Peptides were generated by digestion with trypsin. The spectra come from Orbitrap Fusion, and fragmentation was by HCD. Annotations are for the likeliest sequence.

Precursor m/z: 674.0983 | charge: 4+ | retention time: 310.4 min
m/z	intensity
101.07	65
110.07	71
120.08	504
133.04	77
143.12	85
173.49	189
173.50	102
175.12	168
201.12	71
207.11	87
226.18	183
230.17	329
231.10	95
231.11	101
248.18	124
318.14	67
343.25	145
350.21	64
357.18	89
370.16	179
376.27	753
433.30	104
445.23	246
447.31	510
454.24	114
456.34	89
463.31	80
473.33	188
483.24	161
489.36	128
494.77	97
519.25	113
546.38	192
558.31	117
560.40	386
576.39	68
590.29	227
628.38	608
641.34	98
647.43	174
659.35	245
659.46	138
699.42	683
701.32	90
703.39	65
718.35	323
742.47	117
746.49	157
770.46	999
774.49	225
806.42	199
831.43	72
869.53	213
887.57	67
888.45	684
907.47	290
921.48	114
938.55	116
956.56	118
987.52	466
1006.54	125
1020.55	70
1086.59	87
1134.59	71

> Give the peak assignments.
y1+ +R: 175.12
y4+ +NTE: 519.25
y5+ +A: 590.29
y6+ +Q: 718.35
y7+ +I: 831.43
y8+ +G: 888.45
y9+ +V: 987.52
y10+ +V: 1086.59
b1+ +(tmt)-L: 343.25
b2+ +L: 456.34
b4+ +GD: 628.38
b5+ +A: 699.42
b6+ +A: 770.46
b7+ +V: 869.53
b8+ +S: 956.56
y6-NH3+: 701.32
b8-H2O+: 938.55
a6+: 742.47
int. TE: 231.10
int. LGDA: 357.18
imm Q: 101.07
imm F: 120.08
imm C(cam): 133.04
tag ion: 230.17

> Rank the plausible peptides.
(tmt)-LLGDAAVSFTENC(cam)VVGIQANTER
Confidence in the match: 99%

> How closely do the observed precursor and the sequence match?
Using the theoretical m/z of 674.0996, one obtains an error of -1.9 ppm.

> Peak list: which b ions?
b1, b2, b4, b5, b6, b7 and b8.

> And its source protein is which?
Fumarate hydratase, mitochondrial (FH, P10173), residues 424 to 446; number of other genes with the same peptide: 6.

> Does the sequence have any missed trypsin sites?
The peptide contains none.